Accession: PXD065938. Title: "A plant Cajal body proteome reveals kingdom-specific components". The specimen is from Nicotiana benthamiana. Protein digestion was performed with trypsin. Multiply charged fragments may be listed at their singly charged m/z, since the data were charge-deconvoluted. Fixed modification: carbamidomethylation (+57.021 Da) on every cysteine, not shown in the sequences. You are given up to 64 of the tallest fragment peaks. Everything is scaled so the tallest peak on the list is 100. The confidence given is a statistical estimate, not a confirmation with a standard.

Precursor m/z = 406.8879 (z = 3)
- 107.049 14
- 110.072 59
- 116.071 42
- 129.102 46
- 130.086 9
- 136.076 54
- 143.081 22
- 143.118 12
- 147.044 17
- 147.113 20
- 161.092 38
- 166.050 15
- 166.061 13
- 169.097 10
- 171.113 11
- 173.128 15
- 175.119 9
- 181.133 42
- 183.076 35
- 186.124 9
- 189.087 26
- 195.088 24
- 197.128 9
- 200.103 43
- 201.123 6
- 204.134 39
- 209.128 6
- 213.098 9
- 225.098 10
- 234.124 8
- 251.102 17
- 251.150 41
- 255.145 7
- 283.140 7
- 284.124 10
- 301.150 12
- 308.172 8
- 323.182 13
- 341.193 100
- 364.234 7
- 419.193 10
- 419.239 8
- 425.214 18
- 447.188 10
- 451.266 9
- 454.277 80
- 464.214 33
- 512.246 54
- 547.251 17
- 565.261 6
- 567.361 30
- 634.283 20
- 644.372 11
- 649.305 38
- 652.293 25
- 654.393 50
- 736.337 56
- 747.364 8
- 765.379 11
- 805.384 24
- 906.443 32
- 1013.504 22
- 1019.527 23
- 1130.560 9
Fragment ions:
y1: 147.113
y2: 204.134
y3: 341.193
y4: 454.277
y5: 567.361
y6: 654.393
b2: 186.124
b3: 301.150
b4: 464.214
b5: 565.261
b6: 652.293
b7: 765.379
y1-H2O: 129.102
y1-NH3: 130.086
y3-H2O: 323.182
b2-NH3: 169.097
b3-NH3: 284.124
b4-NH3: 447.188
b5-H2O: 547.251
b6-H2O: 634.283
b7-H2O: 747.364
internal-TS-CO: 161.092
internal-SI-CO: 173.128
internal-TS: 189.087
internal-HG: 195.088
internal-SI: 201.123
internal-IH: 251.150
internal-IHG: 308.172
internal-IIH: 364.234
internal-SIIH: 451.266
imm(H): 110.072
imm(Y): 136.076
Candidate peptides:
1) KGDYTSIIHGK	0.99
Modified residues: none; Monoisotopic mass: 1217.6404 Da; Precursor mass error: +1.2 ppm; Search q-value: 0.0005; Measured neutral mass: 1217.642 Da